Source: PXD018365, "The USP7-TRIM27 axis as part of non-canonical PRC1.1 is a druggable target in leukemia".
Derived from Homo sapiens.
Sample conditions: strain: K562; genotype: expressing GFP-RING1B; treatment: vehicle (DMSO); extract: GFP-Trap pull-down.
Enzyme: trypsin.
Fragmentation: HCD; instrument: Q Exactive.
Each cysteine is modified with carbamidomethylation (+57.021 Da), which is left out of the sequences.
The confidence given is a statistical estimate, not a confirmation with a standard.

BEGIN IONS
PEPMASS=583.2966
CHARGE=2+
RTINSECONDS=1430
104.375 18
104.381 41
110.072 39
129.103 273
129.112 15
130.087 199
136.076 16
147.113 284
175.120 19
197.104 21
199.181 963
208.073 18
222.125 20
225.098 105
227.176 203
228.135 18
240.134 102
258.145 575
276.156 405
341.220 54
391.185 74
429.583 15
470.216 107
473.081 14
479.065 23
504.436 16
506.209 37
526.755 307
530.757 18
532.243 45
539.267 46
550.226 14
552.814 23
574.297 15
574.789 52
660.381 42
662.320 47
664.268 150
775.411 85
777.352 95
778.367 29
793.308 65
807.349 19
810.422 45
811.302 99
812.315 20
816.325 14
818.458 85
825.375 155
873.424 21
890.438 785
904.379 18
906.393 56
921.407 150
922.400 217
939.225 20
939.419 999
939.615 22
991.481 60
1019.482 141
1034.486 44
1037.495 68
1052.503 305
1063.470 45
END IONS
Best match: IINYRDDEK (confidence 99%)
Precursor error: +1.0 ppm; Explained intensity: 81%; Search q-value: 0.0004; Protein match: Ubiquitin carboxyl-terminal hydrolase 7 (USP7, Q93009); Measured neutral mass: 1164.579 Da; Residues the ladder does not order: Y4-R5
What each peak is: 147.113: y1; 276.156: y2; 391.185: y3; 506.209: y4; 825.375: y6; 939.419: y7; 470.216: y7++; 1052.503: y8; 526.755: y8++; 227.176: b2; 341.220: b3; 660.381: b5; 775.411: b6; 890.438: b7; 1019.482: b8; 129.103: y1-H2O; 130.087: y1-NH3; 258.145: y2-H2O; 921.407: y7-H2O; 922.400: y7-NH3; 1034.486: y8-H2O; 199.181: a2; 991.481: a8; 574.297: precursor-H2O++; 574.789: precursor-NH3++; 228.135: IN internal; 550.226: YRDD internal; 129.112: imm R; 136.076: imm Y